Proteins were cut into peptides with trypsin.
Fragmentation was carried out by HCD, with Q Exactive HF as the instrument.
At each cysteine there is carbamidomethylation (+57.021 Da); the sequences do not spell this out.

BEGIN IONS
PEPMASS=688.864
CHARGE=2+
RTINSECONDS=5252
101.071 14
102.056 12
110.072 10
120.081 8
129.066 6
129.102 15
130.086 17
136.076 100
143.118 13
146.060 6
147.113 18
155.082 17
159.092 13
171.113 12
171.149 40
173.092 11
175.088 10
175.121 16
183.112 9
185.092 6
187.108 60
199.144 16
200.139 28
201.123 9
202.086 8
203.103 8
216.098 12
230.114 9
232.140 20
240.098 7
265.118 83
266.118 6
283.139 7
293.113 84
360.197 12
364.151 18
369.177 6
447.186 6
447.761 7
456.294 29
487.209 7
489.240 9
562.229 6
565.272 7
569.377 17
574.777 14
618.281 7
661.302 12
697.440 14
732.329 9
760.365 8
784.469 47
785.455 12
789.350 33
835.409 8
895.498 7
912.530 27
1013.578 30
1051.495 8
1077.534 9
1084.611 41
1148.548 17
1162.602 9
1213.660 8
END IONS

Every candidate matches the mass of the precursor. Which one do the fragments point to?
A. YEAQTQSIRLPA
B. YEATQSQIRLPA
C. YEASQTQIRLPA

YEATQSQIRLPA, labeled B. How many b and y ions does each candidate match? 10 for A, 12 for B and 10 for C.

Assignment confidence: high, 99%
Peak assignments:
101.07	Q immonium
102.06	E immonium
136.08	Y immonium
155.08	internal AT-H2O
173.09	internal AT
187.11	y2
216.10	internal QS
230.11	internal TQ
265.12	a2
293.11	b2
364.15	b3
447.19	b4-H2O
447.76	y8-H2O(2+)
456.29	y4
569.38	y5
697.44	y6
784.47	y7
895.50	y8-NH3
912.53	y8
1013.58	y9
1077.53	b9
1084.61	y10
1213.66	y11